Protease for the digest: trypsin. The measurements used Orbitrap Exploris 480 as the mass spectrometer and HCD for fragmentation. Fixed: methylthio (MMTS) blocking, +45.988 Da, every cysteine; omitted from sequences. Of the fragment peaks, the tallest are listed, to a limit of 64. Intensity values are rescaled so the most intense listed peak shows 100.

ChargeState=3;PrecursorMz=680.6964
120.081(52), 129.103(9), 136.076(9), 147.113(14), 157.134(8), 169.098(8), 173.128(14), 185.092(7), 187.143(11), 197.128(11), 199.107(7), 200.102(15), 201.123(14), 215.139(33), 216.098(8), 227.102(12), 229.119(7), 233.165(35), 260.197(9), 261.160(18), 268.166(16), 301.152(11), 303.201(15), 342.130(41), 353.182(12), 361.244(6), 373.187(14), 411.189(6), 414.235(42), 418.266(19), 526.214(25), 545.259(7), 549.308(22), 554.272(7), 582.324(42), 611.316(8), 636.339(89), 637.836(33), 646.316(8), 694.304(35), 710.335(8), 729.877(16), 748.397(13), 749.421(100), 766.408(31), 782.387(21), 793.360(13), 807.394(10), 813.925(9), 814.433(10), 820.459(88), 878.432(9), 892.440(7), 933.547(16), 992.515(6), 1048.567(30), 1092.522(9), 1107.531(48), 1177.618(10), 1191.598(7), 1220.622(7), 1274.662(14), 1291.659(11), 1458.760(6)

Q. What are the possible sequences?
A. {"LTAQPAPSPEDLALSMGTIK": 0.99}

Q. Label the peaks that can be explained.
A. y1-H2O = 129.103, y1 = 147.113, int. PA = 169.098, int. PS = 185.092, a2 = 187.143, b2-H2O = 197.128, int. PE-CO = 199.107, int. AQ = 200.102, y4-NH3 2+ = 201.123, b2 = 215.139, int. PE = 227.102, int. DL = 229.119, y2 = 260.197, b3-H2O = 268.166, int. TAQ = 301.152, int. PED = 342.130, int. PAPS = 353.182, y3 = 361.244, int. PSPE = 411.189, b4 = 414.235, y4 = 418.266, int. PSPED = 526.214, y5 = 549.308, b6 = 582.324, y6 = 636.339, y12 2+ = 637.836, y14 2+ = 729.877, b8-H2O = 748.397, y7 = 749.421, b8 = 766.408, y16 2+ = 813.925, y16 2+ isotope = 814.433, y8 = 820.459, y9 = 933.547, b10 = 992.515, y10 = 1048.567, b11 = 1107.531, y11 = 1177.618, b12 = 1220.622, y12 = 1274.662, b13 = 1291.659, y14 = 1458.760

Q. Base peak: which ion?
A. The m/z 749.421 peak is y7, meaning the last 7 residues (LSMGTIK), charge 1+.

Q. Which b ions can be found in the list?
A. b2, b4, b6, b8, b10, b11, b12 and b13.